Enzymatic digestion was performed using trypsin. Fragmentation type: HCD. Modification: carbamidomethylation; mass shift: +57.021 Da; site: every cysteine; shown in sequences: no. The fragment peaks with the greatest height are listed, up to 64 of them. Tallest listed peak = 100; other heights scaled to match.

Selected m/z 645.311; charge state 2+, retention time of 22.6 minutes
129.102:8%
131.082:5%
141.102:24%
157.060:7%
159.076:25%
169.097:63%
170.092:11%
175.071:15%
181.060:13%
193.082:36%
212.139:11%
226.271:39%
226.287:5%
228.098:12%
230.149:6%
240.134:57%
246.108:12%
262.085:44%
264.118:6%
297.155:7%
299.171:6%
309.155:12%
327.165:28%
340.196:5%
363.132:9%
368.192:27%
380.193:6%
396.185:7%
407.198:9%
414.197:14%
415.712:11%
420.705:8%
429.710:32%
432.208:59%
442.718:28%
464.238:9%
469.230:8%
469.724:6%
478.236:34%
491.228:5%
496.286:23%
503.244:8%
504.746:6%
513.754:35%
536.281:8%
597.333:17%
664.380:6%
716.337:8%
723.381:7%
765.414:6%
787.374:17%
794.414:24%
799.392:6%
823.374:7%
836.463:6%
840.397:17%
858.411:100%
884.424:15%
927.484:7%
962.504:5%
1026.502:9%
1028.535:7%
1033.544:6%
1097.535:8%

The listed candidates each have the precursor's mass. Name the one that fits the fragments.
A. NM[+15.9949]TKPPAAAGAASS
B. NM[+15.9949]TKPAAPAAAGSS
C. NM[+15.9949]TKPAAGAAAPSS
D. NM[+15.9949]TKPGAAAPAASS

D.

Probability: 0.99
Ion assignments: y2 at 193.082 | y3 at 264.118 | y5 at 432.208 | y6 at 503.244 | y10 at 799.392 | y11 at 927.484 | y12 at 1028.535 | b2 at 262.085 | b3 at 363.132 | b4 at 491.228 | b7 at 716.337 | b8 at 787.374 | b9 at 858.411 | b9^2+ at 429.710 | b10^2+ at 478.236 | b11 at 1026.502 | b11^2+ at 513.754 | b12 at 1097.535 | y2-H2O at 175.071 | y3-H2O at 246.108 | y5-H2O at 414.197 | b8-CH4SO at 723.381 | b9-CH4SO at 794.414 | b9-H2O at 840.397 | b9-H2O^2+ at 420.705 | b10-H2O^2+ at 469.230 | b10-NH3^2+ at 469.724 | b11-CH4SO at 962.504 | b11-H2O^2+ at 504.746 | b12-CH4SO at 1033.544 | internal AS-CO at 131.082 | internal AP-CO at 141.102 | internal AS at 159.076 | internal AP at 169.097 | internal TK-H2O at 212.139 | internal TK at 230.149 | internal AAP at 240.134 | internal PGAA at 297.155 | internal PAAS at 327.165 | internal PGAAA at 368.192